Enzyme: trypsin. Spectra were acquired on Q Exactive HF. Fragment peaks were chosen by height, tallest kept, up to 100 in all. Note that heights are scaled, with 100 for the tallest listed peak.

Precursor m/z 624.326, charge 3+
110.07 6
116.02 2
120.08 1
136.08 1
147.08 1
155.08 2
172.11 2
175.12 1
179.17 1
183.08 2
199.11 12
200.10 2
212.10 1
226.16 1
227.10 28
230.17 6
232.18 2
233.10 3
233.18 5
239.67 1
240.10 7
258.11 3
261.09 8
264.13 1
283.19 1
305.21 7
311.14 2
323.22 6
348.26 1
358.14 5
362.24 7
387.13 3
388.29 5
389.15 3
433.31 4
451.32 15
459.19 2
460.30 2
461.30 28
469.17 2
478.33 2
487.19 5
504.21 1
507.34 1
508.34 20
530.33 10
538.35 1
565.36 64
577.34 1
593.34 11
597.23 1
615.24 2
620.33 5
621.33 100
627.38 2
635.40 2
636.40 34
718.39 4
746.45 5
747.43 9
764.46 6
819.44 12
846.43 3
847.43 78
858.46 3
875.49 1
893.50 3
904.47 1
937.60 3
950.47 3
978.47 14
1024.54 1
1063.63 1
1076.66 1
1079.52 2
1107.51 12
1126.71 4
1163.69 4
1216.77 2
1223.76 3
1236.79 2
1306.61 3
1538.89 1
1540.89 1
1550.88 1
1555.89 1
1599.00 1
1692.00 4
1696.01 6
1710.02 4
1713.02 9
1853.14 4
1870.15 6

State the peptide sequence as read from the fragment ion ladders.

The precursor has m/z 624.326 and charge 3+, which gives a neutral mass of 1869.956 Da.

Here is the y series, read from the C-terminus and starting from water plus a proton (19.018):
y1 451.32: +432.30 = K(+304.21)
y2 508.34: +57.02 = G
y3 565.36: +57.02 = G
y4 636.40: +71.04 = A
y5 764.46: +128.06 = Q
y6 893.50: +129.04 = E
y7 1024.54: +131.04 = M
From the last y ion to the whole peptide (MH+): 846.42 = an open gap

b-ion ladder, read starting at the N-terminus, from a single proton (1.007):
b1 362.24: +361.23 = G with the terminal +304.21
b2 461.30: +99.06 = V
b3 621.33: +160.03 = C(+57.02)
b4 718.39: +97.06 = P
b5 847.43: +129.04 = E
b6 978.47: +131.04 = M
b7 1107.51: +129.04 = E
b9 1306.61: +199.10 = maybe A + Q; order not shown
Remaining mass between the last b ion and MH+ - H2O: 546.34 = maybe K(+304.21) + N; order not shown

The match is the peptide (tmtpro)-GVC(cam)PEMEQAGGK(tmtpro). Its calculated mass is 1869.957 Da.

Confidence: almost certain, 99%
Identified fragments: 172.11 int. QA-28 | 199.11 int. PE-28 | 200.10 int. QA | 226.16 y1(2+) | 227.10 int. PE | 233.10 int. EM-28 | 240.10 int. EQ-18 | 258.11 int. EQ | 261.09 int. EM | 283.19 y3(2+) | 305.21 intact tag | 358.14 int. PEM | 362.24 b1 | 387.13 int. C(cam)PE | 389.15 int. MEQ | 433.31 a2 | 451.32 y1 | 461.30 b2 | 487.19 int. PEME | 508.34 y2 | 565.36 y3 | 593.34 a3 | 615.24 int. PEMEQ | 621.33 b3 | 636.40 y4 | 718.39 b4 | 747.43 y5-17 | 764.46 y5 | 819.44 a5 | 847.43 b5 | 875.49 y6-18 | 893.50 y6 | 950.47 a6 | 978.47 b6 | 1024.54 y7 | 1079.52 a7 | 1107.51 b7 | 1306.61 b9